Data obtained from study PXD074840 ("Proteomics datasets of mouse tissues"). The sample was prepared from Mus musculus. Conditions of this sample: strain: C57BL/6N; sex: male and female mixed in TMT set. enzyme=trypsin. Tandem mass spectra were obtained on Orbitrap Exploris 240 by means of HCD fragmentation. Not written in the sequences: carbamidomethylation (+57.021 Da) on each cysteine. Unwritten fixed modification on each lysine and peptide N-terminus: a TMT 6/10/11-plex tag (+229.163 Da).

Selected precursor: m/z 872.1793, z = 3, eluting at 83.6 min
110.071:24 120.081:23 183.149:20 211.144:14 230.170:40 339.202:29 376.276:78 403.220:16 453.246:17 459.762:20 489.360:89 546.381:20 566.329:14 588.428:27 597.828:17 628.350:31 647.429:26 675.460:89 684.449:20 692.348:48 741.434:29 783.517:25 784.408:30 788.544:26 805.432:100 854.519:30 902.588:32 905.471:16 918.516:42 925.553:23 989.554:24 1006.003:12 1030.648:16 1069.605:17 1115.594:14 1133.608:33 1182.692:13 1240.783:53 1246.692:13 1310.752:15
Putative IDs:
1) M(ox)ISDLIASGIQPLQNLSVLK	99%
Modifications: oxidation on M1
Protein: Maleylacetoacetate isomerase (Gstz1, Q9WVL0)
Organism: Mus musculus
Ion assignments:
110.071 24 unknown
120.081 23 unknown
183.149 20 int PL-CO
211.144 14 int PL
230.170 40 tag ion
339.202 29 int IQP
376.276 78 y1
403.220 16 unknown
453.246 17 int PLQN
459.762 20 unknown
489.360 89 y2
546.381 20 unknown
566.329 14 int PLQNL
588.428 27 y3
597.828 17 unknown
628.350 31 b4-CH4SO
647.429 26 unknown
675.460 89 y4
684.449 20 unknown
692.348 48 b4
741.434 29 b5-CH4SO
783.517 25 unknown
784.408 30 unknown
788.544 26 y5
805.432 100 b5
854.519 30 b6-CH4SO
902.588 32 y6
905.471 16 unknown
918.516 42 b6
925.553 23 b7-CH4SO
989.554 24 b7
1006.003 12 unknown
1030.648 16 y7
1069.605 17 b9-CH4SO
1115.594 14 b9-H2O
1133.608 33 b9
1182.692 13 b10-CH4SO
1240.783 53 y9
1246.692 13 b10
1310.752 15 b11-CH4SO